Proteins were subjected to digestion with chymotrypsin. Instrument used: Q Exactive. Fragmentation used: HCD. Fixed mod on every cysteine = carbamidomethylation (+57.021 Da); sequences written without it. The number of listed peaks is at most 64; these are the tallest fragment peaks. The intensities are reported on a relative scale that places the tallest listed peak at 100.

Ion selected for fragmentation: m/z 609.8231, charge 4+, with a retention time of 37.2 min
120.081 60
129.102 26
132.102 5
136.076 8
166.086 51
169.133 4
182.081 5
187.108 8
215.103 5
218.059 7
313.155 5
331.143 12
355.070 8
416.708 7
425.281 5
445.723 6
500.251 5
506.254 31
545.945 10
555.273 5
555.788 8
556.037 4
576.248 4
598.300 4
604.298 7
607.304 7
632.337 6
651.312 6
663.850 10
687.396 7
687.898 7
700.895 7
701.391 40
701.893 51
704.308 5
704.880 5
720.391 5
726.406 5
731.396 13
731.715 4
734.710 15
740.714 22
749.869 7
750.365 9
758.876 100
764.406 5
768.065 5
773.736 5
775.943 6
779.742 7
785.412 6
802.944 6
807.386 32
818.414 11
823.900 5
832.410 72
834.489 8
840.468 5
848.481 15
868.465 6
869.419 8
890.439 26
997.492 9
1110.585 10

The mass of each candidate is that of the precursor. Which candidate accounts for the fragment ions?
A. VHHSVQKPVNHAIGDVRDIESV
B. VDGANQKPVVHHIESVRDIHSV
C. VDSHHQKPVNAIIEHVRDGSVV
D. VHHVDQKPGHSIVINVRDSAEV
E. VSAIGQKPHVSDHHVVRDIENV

C.

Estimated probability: 0.99
Labelled peaks:
* 187.108 = a2
* 215.103 = b2
* 416.708 = b7^2+
* 506.254 = b9-NH3^2+
* 576.248 = b5
* 598.300 = b11-H2O^2+
* 607.304 = b11^2+
* 632.337 = y6
* 663.850 = b12^2+
* 704.308 = b6
* 704.880 = y13^2+
* 720.391 = b13^2+
* 731.396 = y7
* 740.714 = b20^3+
* 773.736 = b21^3+
* 779.742 = y21^3+
* 802.944 = y15^2+
* 832.410 = b7
* 868.465 = y8
* 997.492 = y9
* 1110.585 = y10